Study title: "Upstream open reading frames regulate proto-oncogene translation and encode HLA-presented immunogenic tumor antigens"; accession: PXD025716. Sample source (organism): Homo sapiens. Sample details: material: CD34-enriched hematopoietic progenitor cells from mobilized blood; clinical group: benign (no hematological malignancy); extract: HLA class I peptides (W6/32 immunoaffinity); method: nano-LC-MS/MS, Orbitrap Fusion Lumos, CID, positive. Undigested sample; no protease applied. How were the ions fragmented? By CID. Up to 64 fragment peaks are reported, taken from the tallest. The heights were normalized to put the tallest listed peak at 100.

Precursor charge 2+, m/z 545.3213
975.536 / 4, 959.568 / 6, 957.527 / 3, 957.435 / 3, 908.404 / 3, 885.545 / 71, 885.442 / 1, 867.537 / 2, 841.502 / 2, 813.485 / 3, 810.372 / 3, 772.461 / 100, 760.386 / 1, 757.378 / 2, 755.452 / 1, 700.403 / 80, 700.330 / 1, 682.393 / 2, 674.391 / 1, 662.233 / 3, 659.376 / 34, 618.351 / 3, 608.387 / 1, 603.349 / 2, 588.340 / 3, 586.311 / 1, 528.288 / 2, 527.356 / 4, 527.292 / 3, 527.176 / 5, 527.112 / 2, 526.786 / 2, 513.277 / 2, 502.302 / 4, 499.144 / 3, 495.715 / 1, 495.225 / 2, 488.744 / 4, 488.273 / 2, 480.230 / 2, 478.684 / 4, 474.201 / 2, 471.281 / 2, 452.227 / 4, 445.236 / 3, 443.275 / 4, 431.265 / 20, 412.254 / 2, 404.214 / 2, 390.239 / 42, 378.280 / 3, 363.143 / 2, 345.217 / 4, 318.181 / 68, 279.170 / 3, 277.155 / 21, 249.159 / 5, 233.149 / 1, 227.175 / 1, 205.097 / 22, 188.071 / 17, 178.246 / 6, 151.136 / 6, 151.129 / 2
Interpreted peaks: {"205.097": "y1", "227.175": "internal IL", "249.159": "a2", "277.155": "b2", "318.181": "y2", "390.239": "b3", "431.265": "y3", "502.302": "y4", "588.340": "b5", "603.349": "y5", "659.376": "b6", "682.393": "y6-H2O", "700.403": "y6", "772.461": "b7", "813.485": "y7", "867.537": "b8-H2O", "885.545": "b8"}
Match: IYIPTAILW (prob. 99%)
Elemental formula: C56H84N10O12 | Precursor mass error: +0.9 ppm | Bond coverage: 7 of 8 | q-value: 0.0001 | From protein: Protein YIPF1 (YIPF1, Q9Y548) | Protein positions: 211-219 | Taxon: Homo sapiens | Observed mass: 1088.628 Da